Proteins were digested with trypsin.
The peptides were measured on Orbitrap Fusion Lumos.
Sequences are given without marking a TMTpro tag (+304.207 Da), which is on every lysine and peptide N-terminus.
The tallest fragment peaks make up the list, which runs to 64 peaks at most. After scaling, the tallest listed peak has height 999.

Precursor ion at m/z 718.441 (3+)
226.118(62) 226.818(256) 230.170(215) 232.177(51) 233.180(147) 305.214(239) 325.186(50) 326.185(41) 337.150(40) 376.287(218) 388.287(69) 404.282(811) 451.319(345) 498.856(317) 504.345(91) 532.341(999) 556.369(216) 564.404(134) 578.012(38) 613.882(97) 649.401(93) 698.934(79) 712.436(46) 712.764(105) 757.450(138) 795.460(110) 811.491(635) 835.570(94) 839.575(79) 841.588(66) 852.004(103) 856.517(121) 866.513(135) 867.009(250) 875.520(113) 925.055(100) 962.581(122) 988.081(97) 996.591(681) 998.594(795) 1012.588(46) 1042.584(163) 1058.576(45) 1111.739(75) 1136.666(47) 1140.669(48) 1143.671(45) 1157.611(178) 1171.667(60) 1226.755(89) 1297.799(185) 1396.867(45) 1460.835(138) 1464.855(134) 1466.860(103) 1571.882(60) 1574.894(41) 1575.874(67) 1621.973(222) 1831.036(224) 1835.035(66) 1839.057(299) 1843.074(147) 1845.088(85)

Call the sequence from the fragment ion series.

For the precursor at m/z 718.441 in charge state 3+, the neutral mass is 2152.301 Da.

y series, read from the C-terminus, beginning at water plus a proton (19.018):
y1 451.319: +432.301 = K(+304.21)
y2 564.404: +113.085 = L/I
y4 1111.739: +547.335 = a gap, perhaps D + K(+304.21)
y5 1226.755: +115.016 = D
y6 1297.799: +71.044 = A
y7 1396.867: +99.068 = V
y9 1621.973: +225.106 = a gap, perhaps P + Q
Mass difference, last y ion to MH+: 531.34 = a gap, perhaps A + R, or L/I + N, or Q + V, after taking off the terminal +304.21

With a proton (1.007) as the starting point, the b ladder from the N-terminus reads:
b1 404.282: +403.275 = V with the terminal +304.21
b2 532.341: +128.059 = Q
b4 757.450: +225.109 = a gap, perhaps P + Q
b5 856.517: +99.067 = V
b 1042.584: +186.067 = a gap, perhaps W, or A + D, or E + G
b 1157.611: +115.027 = D
MH+ less water exceeds the last b ion by 977.69, corresponding to an open gap

From b 1157.611, y 564.404 and the neutral mass: 432.30 = K(+304.21)

Result: VQ[225.109]VADDKLK, incomplete where a mass is shown. Read L as L or I.

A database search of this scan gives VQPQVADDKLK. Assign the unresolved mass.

PQ accounts for the 225.109 gap (calc. 225.111).
Peptide mass: 2152.304 Da (calculated).

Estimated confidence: firm
Assignments:
226.118  internal-QP
305.214  tag ion
325.186  internal-PQV
376.287  a1
404.282  b1
451.319  y1
498.856  y3(2+)
504.345  a2
532.341  b2
556.369  y4(2+)
564.404  y2
613.882  y5(2+)
649.401  y6(2+)
698.934  y7(2+)
712.436  prec-H2O(3+)
712.764  prec-NH3(3+)
757.450  b4
795.460  b9(2+)
811.491  y9(2+)
852.004  b10(2+)
856.517  b5
866.513  y10-H2O(2+)
867.009  y10-NH3(2+)
875.520  y10(2+)
1042.584  b7
1111.739  y4
1157.611  b8
1226.755  y5
1297.799  y6
1396.867  y7
1621.973  y9